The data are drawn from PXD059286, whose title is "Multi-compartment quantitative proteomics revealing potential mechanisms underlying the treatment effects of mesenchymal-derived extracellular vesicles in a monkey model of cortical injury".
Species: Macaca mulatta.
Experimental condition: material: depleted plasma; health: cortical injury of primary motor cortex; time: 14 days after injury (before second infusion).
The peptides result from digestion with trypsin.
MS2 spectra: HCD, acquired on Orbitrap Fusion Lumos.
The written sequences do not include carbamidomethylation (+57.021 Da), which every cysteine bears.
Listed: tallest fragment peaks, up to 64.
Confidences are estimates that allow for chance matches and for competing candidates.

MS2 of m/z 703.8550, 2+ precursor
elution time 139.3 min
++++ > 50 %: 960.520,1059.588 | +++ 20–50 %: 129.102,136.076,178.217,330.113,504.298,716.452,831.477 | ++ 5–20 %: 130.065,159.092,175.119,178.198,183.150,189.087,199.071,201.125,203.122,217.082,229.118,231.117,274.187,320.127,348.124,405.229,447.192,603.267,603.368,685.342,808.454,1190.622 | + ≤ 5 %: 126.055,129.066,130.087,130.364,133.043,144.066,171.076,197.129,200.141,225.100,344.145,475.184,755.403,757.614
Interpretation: DTMVEDLVVMVR
P(correct): 0.99
Modifications: none
Calculated monoisotopic mass: 1405.6945 Da
Intensity explained: 70%
Bond coverage: 10 of 11
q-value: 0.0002
Residues the ladder does not order: D1-T2
Peak assignments: 175.119 y1; 274.187 y2; 405.229 y3; 504.298 y4; 603.368 y5; 716.452 y6; 831.477 y7; 960.520 y8; 1059.588 y9; 1190.622 y10; 217.082 b2; 348.124 b3; 447.192 b4; 199.071 b2-18; 330.113 b3-18; 189.087 a2; 320.127 a3; 201.125 internal VE-28; 203.122 internal MV-28; 229.118 internal VE; 231.117 internal MV; 344.145 internal VED; 475.184 internal MVED